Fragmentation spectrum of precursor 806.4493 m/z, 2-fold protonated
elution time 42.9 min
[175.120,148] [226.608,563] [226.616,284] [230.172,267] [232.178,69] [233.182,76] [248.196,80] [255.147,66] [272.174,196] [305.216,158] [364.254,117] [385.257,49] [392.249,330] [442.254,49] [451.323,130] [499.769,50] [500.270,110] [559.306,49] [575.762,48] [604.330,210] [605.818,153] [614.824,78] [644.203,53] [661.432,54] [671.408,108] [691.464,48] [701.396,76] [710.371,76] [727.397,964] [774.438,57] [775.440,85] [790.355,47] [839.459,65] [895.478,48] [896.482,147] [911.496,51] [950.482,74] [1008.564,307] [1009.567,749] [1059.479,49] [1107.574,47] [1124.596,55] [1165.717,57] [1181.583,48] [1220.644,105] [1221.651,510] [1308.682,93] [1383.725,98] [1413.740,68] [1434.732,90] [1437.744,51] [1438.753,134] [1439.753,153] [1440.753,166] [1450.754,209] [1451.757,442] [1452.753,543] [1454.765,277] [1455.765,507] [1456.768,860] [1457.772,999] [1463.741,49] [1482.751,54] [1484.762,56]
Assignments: y1 175.120, y2 272.174, y3 385.257, y6 701.396, y8 895.478, y9 1008.564, y11 1220.644, b1 392.249, b3 604.330, b5 774.438, b6 911.496, b7++ 499.769, y2-NH3 255.147, a1 364.254, tag ion 305.216
Leading candidate: (+304.21)-SPDLGHSTQIPR
Assignment confidence: secure
Mods: a TMTpro tag on the N-terminus
Calculated mass: 1610.8701 Da
Matched intensity: 16%
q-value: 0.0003
Species: Mus musculus
Stretches of unproven order: P2-D3, T8-Q9

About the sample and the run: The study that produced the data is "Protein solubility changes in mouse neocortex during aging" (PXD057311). Source organism: Mus musculus. The study examines how protein solubility changes in mouse neocortex during aging, profiling the insoluble proteome (insolubilome) as a readout of proteostasis. Neocortex tissue fractions from mice of different ages were labelled with 18-plex TMT, pooled and fractionated, so every run contains all conditions. Sample details: run type: fraction series; material: neocortex; fraction: basic pH fraction 54. The protease used was trypsin. Spectra were recorded on Orbitrap Exploris 480 using HCD fragmentation.